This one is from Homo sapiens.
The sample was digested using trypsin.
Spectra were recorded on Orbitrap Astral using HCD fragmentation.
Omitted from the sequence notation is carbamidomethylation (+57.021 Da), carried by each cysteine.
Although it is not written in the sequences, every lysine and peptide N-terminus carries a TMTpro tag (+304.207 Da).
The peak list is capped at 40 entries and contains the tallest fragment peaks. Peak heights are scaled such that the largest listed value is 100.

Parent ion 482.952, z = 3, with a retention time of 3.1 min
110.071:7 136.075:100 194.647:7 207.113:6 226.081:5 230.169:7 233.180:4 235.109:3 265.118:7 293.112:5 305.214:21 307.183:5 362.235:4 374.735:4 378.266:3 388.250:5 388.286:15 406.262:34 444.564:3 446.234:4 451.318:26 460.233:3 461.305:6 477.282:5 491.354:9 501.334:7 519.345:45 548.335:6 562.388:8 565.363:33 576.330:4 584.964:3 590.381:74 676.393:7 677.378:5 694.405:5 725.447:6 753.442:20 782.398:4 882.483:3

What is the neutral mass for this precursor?
Subtract 1.00728 from the m/z and multiply the result by 3: 1445.834 Da.

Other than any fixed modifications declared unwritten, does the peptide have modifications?
No, none.

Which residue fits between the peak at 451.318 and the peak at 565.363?
The distance between the peaks is 114.045, which fits the residue mass of asparagine (N), 114.043.

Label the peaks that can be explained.
y1 +K 451.318; y2 +N 565.363; y3 +E 694.405; b1 +T 406.262; b2 +I 519.345; b3 +A 590.381; b4 +Y 753.442; b5 +E 882.483; y2-17 548.335; y3-18 676.393; y3-17 677.378; b2-18 501.334; a1 378.266; a2 491.354; a3 562.388; a4 725.447; prec-17(3+) 477.282; AY-28 internal 207.113; AY internal 235.109; YE-28 internal 265.118; YE internal 293.112; immonium Y 136.075; cleaved tag 305.214

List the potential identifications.
1. TIAYENK | 0.99